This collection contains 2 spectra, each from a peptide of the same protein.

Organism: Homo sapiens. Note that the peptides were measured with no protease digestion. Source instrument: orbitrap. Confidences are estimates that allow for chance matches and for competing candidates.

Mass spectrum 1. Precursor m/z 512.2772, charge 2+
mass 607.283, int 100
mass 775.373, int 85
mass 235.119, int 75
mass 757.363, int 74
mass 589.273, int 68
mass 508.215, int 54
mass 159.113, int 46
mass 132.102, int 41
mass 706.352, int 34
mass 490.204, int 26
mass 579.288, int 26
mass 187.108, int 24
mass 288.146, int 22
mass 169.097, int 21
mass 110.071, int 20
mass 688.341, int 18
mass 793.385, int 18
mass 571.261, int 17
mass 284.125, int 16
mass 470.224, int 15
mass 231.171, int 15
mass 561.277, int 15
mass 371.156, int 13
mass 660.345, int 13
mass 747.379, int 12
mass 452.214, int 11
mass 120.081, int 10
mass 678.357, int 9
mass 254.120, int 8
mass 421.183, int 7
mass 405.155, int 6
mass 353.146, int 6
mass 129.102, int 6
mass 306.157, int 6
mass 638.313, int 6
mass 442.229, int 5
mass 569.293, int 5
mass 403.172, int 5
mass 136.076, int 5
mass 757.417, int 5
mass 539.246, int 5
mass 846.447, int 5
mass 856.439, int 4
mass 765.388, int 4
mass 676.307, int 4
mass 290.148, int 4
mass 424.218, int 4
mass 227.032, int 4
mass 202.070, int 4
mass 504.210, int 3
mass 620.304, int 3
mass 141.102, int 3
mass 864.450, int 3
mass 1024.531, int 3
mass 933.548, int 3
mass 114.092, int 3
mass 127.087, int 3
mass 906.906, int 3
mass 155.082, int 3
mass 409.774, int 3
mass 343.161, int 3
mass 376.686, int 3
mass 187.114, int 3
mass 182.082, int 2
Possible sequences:
1. HPADSVVSVL, 99%
Fragment assignments: {"607.283": "b6", "775.373": "b8-18", "235.119": "b2", "589.273": "b6-18", "508.215": "b5", "159.113": "int SV-28", "132.102": "y1", "706.352": "b7", "490.204": "b5-18", "579.288": "a6", "187.108": "int SV", "288.146": "b3-18", "169.097": "int PA", "110.071": "imm(H)", "688.341": "b7-18", "793.385": "b8", "284.125": "int PAD", "470.224": "int PADSV", "231.171": "y2", "371.156": "int PADS", "678.357": "a7", "421.183": "b4", "306.157": "b3", "569.293": "int PADSVV", "403.172": "b4-18", "765.388": "a8", "141.102": "int PA-28", "114.092": "y1-18"}

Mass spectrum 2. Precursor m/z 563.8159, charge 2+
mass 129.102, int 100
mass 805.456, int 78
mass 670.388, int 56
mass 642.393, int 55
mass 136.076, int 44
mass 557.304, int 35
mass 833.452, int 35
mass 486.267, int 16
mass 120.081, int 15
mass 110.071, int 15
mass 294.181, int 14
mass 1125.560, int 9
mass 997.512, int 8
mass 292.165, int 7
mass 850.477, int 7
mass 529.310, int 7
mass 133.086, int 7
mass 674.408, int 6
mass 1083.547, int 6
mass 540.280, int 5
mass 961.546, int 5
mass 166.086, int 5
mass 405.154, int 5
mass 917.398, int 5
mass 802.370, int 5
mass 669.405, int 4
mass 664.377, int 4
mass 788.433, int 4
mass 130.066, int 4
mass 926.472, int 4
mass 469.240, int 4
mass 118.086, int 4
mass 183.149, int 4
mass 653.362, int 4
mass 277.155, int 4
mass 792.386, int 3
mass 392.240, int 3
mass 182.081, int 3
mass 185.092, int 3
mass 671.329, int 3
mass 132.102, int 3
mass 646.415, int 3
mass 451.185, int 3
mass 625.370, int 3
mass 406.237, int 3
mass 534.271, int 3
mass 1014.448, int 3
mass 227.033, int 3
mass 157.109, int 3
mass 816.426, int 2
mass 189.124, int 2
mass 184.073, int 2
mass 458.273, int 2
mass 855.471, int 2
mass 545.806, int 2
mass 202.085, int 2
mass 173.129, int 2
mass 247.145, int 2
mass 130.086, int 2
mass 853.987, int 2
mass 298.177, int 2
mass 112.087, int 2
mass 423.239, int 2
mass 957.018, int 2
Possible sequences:
1. RTVEALYKF, 99%
Fragment assignments: {"805.456": "a7", "670.388": "b6", "642.393": "a6", "136.076": "imm(Y)", "557.304": "b5", "833.452": "b7", "486.267": "b4", "120.081": "imm(F)", "294.181": "y2", "529.310": "a5", "540.280": "b5-17", "961.546": "b8", "166.086": "y1", "469.240": "b4-17", "653.362": "b6-17", "277.155": "y2-17", "816.426": "b7-17", "458.273": "a4", "112.087": "imm(R-17)"}

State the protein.
Solute carrier family 25 member 3 (SLC25A3, Q00325).

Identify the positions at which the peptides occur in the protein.
RTVEALYKF (240-248), HPADSVVSVL (282-291).

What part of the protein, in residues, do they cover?
Coverage: 19 of 362 residues, 5%.